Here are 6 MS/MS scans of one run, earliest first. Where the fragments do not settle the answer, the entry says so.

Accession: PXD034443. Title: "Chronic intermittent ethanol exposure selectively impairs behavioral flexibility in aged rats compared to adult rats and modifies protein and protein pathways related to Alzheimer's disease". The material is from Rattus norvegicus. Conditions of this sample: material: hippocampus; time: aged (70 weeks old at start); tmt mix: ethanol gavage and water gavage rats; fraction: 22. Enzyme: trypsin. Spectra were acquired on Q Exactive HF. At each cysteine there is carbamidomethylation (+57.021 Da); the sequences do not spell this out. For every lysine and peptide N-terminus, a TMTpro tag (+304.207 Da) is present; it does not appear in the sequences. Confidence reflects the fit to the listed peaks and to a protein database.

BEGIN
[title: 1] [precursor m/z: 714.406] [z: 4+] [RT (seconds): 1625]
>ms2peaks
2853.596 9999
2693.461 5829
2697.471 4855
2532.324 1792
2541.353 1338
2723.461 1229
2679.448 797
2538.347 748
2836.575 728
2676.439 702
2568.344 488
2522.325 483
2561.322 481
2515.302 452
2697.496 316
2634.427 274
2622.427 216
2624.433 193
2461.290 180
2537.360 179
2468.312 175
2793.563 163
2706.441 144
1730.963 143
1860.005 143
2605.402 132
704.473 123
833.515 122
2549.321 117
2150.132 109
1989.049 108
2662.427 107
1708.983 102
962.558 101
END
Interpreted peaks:
704.473: y3
833.515: y4
962.558: y5
1730.963: y9
1860.005: y10
1989.049: y11
Peptide: KEEEGQKEEEKPR with a sodium ion in place of a proton (+21.982 Da) (unlocalised)
Est. probability: 0.40

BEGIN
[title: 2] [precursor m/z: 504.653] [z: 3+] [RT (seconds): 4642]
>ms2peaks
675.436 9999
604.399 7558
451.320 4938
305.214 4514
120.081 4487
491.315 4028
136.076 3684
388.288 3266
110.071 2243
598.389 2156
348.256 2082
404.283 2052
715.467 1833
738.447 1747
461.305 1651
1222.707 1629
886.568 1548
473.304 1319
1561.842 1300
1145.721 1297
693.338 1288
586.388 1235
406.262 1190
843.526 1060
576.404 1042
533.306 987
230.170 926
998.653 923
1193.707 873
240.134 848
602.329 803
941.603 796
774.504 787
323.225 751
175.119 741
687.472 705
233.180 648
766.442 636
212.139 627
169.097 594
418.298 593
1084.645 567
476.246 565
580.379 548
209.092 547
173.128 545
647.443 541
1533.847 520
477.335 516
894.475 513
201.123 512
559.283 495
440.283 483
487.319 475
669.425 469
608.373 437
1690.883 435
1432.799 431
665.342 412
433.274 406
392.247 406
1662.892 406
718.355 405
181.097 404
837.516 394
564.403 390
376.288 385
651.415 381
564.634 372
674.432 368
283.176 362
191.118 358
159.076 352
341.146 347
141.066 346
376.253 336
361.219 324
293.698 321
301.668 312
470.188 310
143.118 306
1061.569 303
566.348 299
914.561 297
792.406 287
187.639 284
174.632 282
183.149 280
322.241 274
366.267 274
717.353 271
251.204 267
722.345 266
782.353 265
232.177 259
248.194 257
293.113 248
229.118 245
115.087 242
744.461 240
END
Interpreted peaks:
451.320: y1
598.389: y2
669.425: y3
738.447: y4
837.516: y5
404.283: b1
491.315: b2
604.399: b3
675.436: b4
774.504: b5
843.526: b6
914.561: b7
580.379: y2-H2O
651.415: y3-H2O
473.304: b2-H2O
586.388: b3-H2O
376.288: a1
576.404: a3
647.443: a4
886.568: a7
141.066: S(-18.01)A internal
169.097: VS(-18.01) internal
173.128: SL-CO internal
201.123: SL internal
240.134: AVS(-18.01) internal
120.081: Imm-F
305.214: tag ion
Peptide: VSLAVS(-18.01)AFK
Est. probability: 0.90
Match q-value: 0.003

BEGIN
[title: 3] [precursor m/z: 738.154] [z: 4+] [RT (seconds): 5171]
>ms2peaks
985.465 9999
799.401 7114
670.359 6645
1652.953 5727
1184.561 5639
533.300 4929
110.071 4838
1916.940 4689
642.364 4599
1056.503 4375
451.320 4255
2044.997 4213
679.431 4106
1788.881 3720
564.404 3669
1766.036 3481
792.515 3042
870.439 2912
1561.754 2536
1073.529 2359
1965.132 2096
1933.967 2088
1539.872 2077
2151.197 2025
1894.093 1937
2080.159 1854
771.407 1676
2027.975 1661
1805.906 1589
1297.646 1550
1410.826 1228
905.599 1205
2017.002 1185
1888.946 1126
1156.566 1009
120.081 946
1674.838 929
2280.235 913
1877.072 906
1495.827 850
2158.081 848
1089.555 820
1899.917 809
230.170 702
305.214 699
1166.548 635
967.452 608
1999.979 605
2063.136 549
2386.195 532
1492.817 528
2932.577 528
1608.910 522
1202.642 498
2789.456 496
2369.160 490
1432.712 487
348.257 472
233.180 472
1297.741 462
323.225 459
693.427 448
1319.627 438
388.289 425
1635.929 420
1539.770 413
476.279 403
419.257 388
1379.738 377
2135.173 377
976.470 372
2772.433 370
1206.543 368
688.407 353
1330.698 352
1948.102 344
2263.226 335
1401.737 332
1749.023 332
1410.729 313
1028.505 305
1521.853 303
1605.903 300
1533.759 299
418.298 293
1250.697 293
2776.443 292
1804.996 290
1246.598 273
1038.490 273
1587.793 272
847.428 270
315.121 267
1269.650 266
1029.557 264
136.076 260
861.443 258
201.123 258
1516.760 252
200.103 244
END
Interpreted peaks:
451.320: y1
564.404: y2
679.431: y3
792.515: y4
905.599: y5
1539.872: y10
1652.953: y11
1766.036: y12
1894.093: y13
1965.132: y14
2080.159: y15
2151.197: y16
2280.235: y17
419.257: b1
476.279: b2
533.300: b3
670.359: b4
799.401: b5
870.439: b6
985.465: b7
1056.503: b8
1184.561: b9
1297.646: b10
1410.729: b11
1561.754: b12
1674.838: b13
1788.881: b14
1916.940: b15
2044.997: b16
2158.081: b17
2386.195: b19
1521.853: y10-H2O
1635.929: y11-NH3
1749.023: y12-NH3
1877.072: y13-NH3
1948.102: y14-NH3
2063.136: y15-NH3
2263.226: y17-NH3
967.452: b7-H2O
1038.490: b8-H2O
1166.548: b9-H2O
1899.917: b15-NH3
2027.975: b16-NH3
2369.160: b19-NH3
642.364: a4
771.407: a5
1028.505: a8
1156.566: a9
1269.650: a10
1533.759: a12
1888.946: a15
2017.002: a16
200.103: AQ internal
110.071: Imm-H
305.214: tag ion
Peptide: NGGHEADAQILELNQQLLDLK and a sodium ion in place of a proton (+21.982 Da), position not fixed by the fragments
Est. probability: 0.90

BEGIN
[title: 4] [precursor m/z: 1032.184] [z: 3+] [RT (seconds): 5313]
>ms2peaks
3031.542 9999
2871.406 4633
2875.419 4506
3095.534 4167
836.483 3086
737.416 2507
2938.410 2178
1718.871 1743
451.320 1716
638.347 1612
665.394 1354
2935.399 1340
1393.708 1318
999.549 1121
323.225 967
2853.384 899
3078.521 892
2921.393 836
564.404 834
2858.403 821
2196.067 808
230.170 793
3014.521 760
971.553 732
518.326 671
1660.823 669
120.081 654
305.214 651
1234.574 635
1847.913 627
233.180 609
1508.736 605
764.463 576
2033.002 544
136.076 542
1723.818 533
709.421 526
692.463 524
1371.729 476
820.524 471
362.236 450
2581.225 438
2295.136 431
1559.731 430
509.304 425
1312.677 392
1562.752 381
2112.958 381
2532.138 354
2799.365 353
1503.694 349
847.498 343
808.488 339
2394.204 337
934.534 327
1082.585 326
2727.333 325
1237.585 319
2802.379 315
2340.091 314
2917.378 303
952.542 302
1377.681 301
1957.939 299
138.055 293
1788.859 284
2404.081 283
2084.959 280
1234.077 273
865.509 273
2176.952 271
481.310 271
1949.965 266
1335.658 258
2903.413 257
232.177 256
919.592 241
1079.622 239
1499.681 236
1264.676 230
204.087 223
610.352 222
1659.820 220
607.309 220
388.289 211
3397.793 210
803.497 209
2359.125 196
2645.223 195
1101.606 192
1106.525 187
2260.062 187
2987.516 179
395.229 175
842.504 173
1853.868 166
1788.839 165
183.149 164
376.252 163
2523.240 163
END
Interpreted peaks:
451.320: y1
564.404: y2
692.463: y3
820.524: y4
919.592: y5
1079.622: y6
1393.708: y8
1508.736: y9
1718.871: y11
1847.913: y12
362.236: b1
509.304: b2
638.347: b3
737.416: b4
836.483: b5
999.549: b6
803.497: y4-NH3
1082.585: b7-CH4SO
1312.677: b9-CH4SO
1788.859: b13-CH4SO
481.310: a2
610.352: a3
709.421: a4
808.488: a5
971.553: a6
120.081: Imm-F
136.076: Imm-Y
305.214: tag ion
Peptide: GFEVVYM(+15.99)TEPIDEYCVQQLK plus a sodium ion in place of a proton (+21.982 Da), site not determined
Est. probability: 0.90

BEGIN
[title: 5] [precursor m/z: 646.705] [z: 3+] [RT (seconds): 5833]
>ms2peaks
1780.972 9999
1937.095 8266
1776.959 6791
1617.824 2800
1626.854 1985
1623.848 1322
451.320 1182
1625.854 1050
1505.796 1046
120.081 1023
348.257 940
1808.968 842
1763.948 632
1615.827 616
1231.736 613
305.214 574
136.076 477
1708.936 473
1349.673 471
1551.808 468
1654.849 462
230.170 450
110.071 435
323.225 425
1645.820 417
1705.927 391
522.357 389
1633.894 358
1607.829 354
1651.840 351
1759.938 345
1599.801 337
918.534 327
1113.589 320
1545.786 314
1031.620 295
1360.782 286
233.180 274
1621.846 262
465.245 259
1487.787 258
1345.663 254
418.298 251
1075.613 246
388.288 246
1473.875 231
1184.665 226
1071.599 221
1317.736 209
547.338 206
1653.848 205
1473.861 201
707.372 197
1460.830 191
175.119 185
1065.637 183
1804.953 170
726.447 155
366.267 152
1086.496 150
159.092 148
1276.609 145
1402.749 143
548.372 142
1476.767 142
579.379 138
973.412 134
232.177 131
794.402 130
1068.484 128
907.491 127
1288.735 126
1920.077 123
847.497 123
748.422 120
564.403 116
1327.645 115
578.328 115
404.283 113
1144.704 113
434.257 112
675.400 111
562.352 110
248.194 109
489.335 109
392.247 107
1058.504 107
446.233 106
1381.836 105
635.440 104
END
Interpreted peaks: -
Peptide: no confident match

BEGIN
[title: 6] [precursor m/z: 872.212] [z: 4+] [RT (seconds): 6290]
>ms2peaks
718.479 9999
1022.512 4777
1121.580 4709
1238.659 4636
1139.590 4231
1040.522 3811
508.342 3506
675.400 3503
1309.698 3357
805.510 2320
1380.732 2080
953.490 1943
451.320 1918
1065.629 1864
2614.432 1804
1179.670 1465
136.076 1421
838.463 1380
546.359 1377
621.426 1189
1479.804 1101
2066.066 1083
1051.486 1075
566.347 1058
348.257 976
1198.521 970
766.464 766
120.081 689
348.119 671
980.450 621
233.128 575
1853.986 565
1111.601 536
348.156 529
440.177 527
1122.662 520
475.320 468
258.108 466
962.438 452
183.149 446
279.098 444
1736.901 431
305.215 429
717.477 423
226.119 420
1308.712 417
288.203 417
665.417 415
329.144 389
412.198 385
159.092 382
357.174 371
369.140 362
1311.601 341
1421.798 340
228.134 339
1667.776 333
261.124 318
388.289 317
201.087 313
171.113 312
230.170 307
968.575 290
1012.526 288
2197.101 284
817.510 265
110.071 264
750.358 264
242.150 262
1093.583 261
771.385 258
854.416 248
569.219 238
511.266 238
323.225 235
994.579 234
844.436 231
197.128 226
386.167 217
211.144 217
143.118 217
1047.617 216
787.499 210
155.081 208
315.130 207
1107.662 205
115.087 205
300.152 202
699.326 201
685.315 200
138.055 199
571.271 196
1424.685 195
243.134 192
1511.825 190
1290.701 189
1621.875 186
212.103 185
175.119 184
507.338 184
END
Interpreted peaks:
451.320: y1
566.347: y2
665.417: y3
766.464: y4
994.579: y6
1107.662: y7
750.358: b5
980.450: b7
1051.486: b8
1198.521: b9
1311.601: b10
1424.685: b11
1667.776: b13
962.438: b7-H2O
159.092: Imm-W
305.215: tag ion
Peptide: DSGGETEAM(+15.99)LLNETVPQWVIDITVDK with an M+1 precursor
Est. probability: 0.90
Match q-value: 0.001